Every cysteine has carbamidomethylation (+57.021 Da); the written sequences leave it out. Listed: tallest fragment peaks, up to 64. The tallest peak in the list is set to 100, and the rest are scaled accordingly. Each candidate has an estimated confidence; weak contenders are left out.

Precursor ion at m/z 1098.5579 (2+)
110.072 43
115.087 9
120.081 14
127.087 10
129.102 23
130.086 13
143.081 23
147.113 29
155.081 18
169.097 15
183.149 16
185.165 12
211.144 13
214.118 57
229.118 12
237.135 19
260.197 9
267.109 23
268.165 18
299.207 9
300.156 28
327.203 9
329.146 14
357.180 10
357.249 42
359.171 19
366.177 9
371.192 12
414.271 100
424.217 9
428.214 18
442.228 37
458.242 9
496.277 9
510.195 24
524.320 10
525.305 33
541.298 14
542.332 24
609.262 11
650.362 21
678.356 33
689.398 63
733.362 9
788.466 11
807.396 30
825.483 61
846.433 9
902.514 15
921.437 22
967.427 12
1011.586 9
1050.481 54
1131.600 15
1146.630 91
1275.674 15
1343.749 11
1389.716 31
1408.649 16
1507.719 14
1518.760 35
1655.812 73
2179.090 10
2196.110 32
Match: AAALDVHENEPFNVFQGPLK - secure, 99%
Mods: none
Monoisotopic mass: 2195.1011 Da
Mass error: +0.1 ppm
Matched intensity: 85%
Cleavages seen: 17 of 19
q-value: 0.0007
Observed mass: 2195.101 Da
Order not fixed by the main ion series: P11-F12
Annotated peaks: 147.113: y1+, 260.197: y2+, 357.249: y3+, 414.271: y4+, 542.332: y5+, 689.398: y6+, 788.466: y7+, 902.514: y8+, 1146.630: y10+, 1275.674: y11+, 1389.716: y12+, 1518.760: y13+, 1655.812: y14+, 143.081: b2+, 214.118: b3+, 327.203: b4+, 442.228: b5+, 541.298: b6+, 678.356: b7+, 807.396: b8+, 921.437: b9+, 1050.481: b10+, 1408.649: b13+, 1507.719: b14+, 129.102: y1-H2O+, 130.086: y1-NH3+, 525.305: y5-NH3+, 424.217: b5-H2O+, 115.087: a2+, 299.207: a4+, 650.362: a7+, 2196.110: prec+, 127.087: GP-CO internal, 155.081: GP internal, 183.149: PL-CO internal, 211.144: PL internal, 229.118: LD internal, 237.135: VH internal, 267.109: HE internal, 268.165: GPL internal, 300.156: ALD internal, 359.171: PFN internal, 366.177: VHE internal, 371.192: AALD internal, 458.242: PFNV internal, 510.195: HENE internal, 733.362: PFNVFQ internal, 110.072: immonium H, 120.081: immonium F

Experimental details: The study covers Spodoptera frugiperda and Trichoplusia ni. Sample conditions: strain: Sf21; material: cells; extract: tryptic peptides, high pH reversed-phase prefractionated; method: MaxQuant Andromeda peak list, HCD FTMS. The digest was prepared with trypsin. Multiply charged fragments may be listed at their singly charged m/z, since the data were charge-deconvoluted.